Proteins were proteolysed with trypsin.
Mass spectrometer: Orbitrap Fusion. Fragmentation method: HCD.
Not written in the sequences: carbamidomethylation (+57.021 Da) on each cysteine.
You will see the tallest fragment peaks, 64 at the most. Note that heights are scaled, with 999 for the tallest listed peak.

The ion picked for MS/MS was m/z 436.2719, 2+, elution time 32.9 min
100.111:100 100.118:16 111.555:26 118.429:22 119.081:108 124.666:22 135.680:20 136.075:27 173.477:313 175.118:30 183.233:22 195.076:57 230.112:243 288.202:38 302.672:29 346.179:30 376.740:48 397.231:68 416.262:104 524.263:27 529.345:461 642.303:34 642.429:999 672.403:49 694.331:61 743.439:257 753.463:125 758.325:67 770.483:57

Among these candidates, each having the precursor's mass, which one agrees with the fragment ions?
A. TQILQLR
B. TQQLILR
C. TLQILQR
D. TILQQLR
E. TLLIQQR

A; TQILQLR. Matched fragment ions of the b and y series: 7 for A, 5 for B, 4 for C, 4 for D and 2 for E.

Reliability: 99%
Matched peaks: 642.43: y5 | 529.35: y4 | 230.11: b2 | 753.46: y6-NH3 | 416.26: y3 | 770.48: y6 | 288.20: y2 | 175.12: y1